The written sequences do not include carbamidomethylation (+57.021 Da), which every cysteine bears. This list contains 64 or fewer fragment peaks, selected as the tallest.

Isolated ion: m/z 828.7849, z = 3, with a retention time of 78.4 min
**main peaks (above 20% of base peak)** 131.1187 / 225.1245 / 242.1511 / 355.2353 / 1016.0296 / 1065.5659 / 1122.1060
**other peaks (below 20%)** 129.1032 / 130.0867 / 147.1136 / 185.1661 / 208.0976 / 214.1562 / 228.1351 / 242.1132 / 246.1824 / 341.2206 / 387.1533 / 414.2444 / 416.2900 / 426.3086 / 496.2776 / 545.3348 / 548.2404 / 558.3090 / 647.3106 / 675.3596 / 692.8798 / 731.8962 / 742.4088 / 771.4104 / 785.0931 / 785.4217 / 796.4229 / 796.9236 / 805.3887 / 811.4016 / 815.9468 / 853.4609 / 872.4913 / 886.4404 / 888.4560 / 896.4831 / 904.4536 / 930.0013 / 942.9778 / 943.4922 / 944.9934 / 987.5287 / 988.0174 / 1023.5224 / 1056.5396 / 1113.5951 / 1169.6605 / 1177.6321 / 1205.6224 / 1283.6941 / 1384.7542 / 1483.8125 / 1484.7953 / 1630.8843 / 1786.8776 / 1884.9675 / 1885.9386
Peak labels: 129.1032 [y1-H2O], 130.0867 [y1-NH3], 147.1136 [y1], 214.1562 [a2], 225.1245 [b2-NH3], 242.1511 [b2], 246.1824 [y2], 341.2206 [int(QLV)], 355.2353 [b3], 387.1533 [int(VGDD)], 416.2900 [y4], 545.3348 [y5], 692.8798 [y12(2+)], 742.4088 [y13(2+)], 815.9468 [y14(2+)], 872.4913 [y15(2+)], 930.0013 [y16(2+)], 987.5287 [y17(2+)], 1016.0296 [y18(2+)], 1065.5659 [y19(2+)], 1113.5951 [y20-NH3(2+)], 1122.1060 [y20(2+)], 1169.6605 [y10], 1177.6321 [y21-NH3(2+)], 1283.6941 [y11], 1384.7542 [y12], 1483.8125 [y13], 1630.8843 [y14]
Proposed peptide: IQLVGDDLFVTNPERLEEGIVK, probability 99%
Monoisotopic mass: 2483.3272 Da
Bonds covered: 15 of 21
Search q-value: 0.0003
Order taken from the database: I1-Q2, P13-E17, G19-I20

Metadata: The enzyme used for digestion was trypsin. Precursors were fragmented using HCD; instrument: Q Exactive.